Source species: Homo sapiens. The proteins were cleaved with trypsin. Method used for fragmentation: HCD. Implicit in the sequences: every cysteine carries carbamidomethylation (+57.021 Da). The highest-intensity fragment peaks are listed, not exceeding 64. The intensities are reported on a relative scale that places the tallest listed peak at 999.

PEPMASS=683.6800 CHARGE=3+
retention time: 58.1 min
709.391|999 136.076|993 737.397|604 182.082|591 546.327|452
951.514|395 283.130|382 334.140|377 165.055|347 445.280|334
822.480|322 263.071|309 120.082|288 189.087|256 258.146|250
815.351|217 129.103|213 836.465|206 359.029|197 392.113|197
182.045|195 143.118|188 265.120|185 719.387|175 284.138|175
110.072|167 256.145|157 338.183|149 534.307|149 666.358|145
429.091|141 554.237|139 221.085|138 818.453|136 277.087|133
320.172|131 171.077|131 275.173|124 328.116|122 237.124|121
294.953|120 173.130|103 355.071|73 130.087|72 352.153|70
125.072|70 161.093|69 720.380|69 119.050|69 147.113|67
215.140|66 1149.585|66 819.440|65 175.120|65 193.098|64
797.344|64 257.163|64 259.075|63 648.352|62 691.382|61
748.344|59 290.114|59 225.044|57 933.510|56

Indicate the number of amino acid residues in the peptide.
The peptide is 18 residues long.

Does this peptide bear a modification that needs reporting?
Yes. Mods: oxidation on M10.

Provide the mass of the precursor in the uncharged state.
From (m/z − 1.00728) × 3 we get 2048.018 Da.

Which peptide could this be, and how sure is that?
{"SLHTLNAVDM(ox)ELYTGLQK": "strong, 90%"}

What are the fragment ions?
147.11 y(1)+; 275.17 y(2)+; 445.28 y(4)+; 546.33 y(5)+; 709.39 y(6)+; 822.48 y(7)+; 951.51 y(8)+; 338.18 b(3)+; 666.36 b(6)+; 737.40 b(7)+; 836.47 b(8)+; 129.10 y(1)-H2O+; 130.09 y(1)-NH3+; 257.16 y(2)-H2O+; 258.15 y(2)-NH3+; 691.38 y(6)-H2O+; 933.51 y(8)-H2O+; 1149.59 y(10)-CH4SO+; 320.17 b(3)-H2O+; 534.31 b(5)-H2O+; 648.35 b(6)-H2O+; 719.39 b(7)-H2O+; 818.45 b(8)-H2O+; 819.44 b(8)-NH3+; 173.13 a(2)+; 215.14 int TL; 237.12 int YT-CO; 259.08 int M(ox)E-H2O; 263.07 int DM(ox); 265.12 int YT; 277.09 int M(ox)E; 392.11 int DM(ox)E; 110.07 Imm-H; 136.08 Imm-Y

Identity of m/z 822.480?
It is y(7)+ at m/z 822.480: the last 7 residues (LYTGLQK), charge 1+.